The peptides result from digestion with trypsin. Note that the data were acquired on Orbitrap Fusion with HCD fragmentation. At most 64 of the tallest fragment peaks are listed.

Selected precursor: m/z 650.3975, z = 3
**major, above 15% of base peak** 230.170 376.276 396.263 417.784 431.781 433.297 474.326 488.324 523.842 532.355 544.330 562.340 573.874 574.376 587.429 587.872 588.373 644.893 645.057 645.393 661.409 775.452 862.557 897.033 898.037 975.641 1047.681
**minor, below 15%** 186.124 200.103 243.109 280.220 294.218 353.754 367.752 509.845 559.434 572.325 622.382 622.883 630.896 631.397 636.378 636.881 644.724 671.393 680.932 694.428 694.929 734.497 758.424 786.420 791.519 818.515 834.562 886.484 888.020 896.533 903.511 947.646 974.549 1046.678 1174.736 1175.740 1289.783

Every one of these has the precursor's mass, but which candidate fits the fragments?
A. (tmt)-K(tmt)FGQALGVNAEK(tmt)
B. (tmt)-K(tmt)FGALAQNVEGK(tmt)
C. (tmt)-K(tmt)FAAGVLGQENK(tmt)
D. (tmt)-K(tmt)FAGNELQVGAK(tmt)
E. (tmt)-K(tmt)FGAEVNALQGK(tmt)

Chosen: B ((tmt)-K(tmt)FGALAQNVEGK(tmt)). Ion matches (b and y): 7 for A, 23 for B, 5 for C, 8 for D and 12 for E.

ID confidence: secure
Peaks accounted for:
200.103 int(AQ)
230.170 cleaved tag
243.109 int(QN)
294.218 b1^2
367.752 b2^2
376.276 y1
396.263 b3^2
431.781 b4^2
433.297 y2
488.324 b5^2
523.842 b6^2
544.330 y3-H2O
559.434 a1
562.340 y3
587.429 b1
587.872 b7^2
588.373 b7^2 isotope
636.378 b8-NH3^2
636.881 b8-NH3^2 isotope
644.724 precursor-NH3^3
644.893 b8^2
661.409 y4
694.428 b9^2
734.497 b2
758.424 y5-NH3
775.452 y5
791.519 b3
834.562 a4
862.557 b4
886.484 y6-NH3
903.511 y6
947.646 a5
974.549 y7
975.641 b5
1046.678 b6
1047.681 b6 isotope
1174.736 b7
1175.740 b7 isotope